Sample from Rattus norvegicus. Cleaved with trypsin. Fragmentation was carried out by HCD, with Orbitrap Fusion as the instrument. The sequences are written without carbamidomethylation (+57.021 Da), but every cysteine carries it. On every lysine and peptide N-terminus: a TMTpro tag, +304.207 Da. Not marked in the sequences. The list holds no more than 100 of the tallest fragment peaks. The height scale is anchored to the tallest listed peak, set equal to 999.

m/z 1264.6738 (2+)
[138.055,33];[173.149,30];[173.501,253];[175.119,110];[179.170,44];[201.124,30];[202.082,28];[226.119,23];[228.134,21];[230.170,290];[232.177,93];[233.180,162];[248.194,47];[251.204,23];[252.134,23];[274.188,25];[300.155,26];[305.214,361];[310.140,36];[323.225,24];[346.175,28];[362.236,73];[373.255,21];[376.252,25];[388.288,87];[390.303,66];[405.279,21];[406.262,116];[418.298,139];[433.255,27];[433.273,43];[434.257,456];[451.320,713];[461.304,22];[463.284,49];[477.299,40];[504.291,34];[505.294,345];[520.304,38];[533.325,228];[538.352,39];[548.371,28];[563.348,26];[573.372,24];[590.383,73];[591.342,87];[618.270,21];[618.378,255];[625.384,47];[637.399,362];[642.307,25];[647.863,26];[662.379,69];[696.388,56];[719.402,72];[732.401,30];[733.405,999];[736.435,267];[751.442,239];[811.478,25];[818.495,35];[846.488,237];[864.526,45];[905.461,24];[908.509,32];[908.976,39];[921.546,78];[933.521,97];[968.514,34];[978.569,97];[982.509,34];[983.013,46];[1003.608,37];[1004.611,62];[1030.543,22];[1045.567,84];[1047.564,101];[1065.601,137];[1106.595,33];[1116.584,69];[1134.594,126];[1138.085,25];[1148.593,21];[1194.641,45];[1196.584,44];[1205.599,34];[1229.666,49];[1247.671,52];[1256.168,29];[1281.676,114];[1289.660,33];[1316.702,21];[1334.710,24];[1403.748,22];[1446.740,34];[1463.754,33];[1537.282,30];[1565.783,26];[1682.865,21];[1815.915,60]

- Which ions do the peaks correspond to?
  {"451.320": "y1 +K", "637.399": "y2 +W", "751.442": "y3 +N", "864.526": "y4 +L", "921.546": "y5 +G", "978.569": "y6 +G", "1065.601": "y7 +S", "1194.641": "y8 +E", "1281.676": "y9 +S", "1682.865": "y13", "434.257": "b1 +E", "505.294": "b2 +A", "618.378": "b3 +L", "733.405": "b4 +D", "846.488": "b5 +I", "933.521": "b6 +S", "1047.564": "b7 +N", "1134.594": "b8 +S", "1247.671": "b9 +I", "1334.710": "b10 +S", "1463.754": "b11 +E", "732.401": "y11-H2O++", "1030.543": "b7-NH3", "1116.584": "b8-H2O", "1229.666": "b9-H2O", "1316.702": "b10-H2O", "1446.740": "b11-NH3", "406.262": "a1", "477.299": "a2", "590.383": "a3", "818.495": "a5", "1106.595": "a8", "1256.168": "precursor-NH3++", "201.124": "internal IS", "202.082": "internal SN", "228.134": "internal LN", "300.155": "internal ALD", "305.214": "cleaved tag"}

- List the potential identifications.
  EALDISNSISESGGLNWK, secure, 99%

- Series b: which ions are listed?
  b1, b2, b3, b4, b5, b6, b7, b8, b9, b10 and b11.

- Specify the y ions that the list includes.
  y1, y2, y3, y4, y5, y6, y7, y8, y9 and y13.

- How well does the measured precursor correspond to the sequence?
  By calculation the m/z is 1264.6780, which means an error of -3.4 ppm.

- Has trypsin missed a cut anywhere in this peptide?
  The peptide contains none.